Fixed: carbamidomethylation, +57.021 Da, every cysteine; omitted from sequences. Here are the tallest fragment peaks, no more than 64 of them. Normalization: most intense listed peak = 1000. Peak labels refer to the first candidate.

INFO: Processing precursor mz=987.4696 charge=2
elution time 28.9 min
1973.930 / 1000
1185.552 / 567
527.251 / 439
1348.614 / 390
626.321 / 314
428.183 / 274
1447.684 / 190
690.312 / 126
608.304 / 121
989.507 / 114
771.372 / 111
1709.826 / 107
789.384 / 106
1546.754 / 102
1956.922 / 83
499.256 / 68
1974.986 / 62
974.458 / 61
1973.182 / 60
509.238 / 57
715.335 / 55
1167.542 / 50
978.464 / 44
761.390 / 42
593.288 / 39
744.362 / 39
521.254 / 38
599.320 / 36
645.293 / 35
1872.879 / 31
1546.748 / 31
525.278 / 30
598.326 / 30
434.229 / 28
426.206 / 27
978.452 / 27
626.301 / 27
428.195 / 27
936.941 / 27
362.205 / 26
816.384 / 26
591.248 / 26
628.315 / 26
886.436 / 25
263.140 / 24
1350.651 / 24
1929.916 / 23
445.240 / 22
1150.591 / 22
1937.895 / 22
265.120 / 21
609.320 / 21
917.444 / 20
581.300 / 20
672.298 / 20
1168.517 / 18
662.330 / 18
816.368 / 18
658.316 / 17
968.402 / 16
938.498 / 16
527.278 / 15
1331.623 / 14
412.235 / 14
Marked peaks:
434.229  y4
521.254  y5
658.316  y6
715.335  y7
816.384  y8
917.444  y9
974.458  y10
1185.552  y12
1348.614  y13
1447.684  y14
1546.748  y15
1709.826  y16
1872.879  y17
936.941  y17²⁺
265.120  b2
428.183  b3
527.251  b4
626.321  b5
789.384  b6
886.436  b7
1167.542  y12-H2O
1168.517  y12-NH3
509.238  b4-H2O
608.304  b5-H2O
771.372  b6-H2O
499.256  a4
598.326  a5
761.390  a6
978.464  precursor-H2O²⁺
1973.930  precursor
263.140  int YV
426.206  int YYV
Best candidate: TYYVVYPNGTTGHSTN(+0.98)AK (0.80)

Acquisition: The biological source of the sample is Chryseobacterium nematophagum. Overnight culture supernatants were filtered and proteins precipitated with TCA, then digested with trypsin by FASP. Peptides were run by nanoLC on a C18 Aurora column coupled to a timsTOF HT in DDA-PASEF mode. Sample details: material: culture supernatant (secreted proteins); genotype: wild type; time: overnight culture; extract: TCA precipitation. Enzymatic digestion was performed using trypsin. Run on timsTOF HT.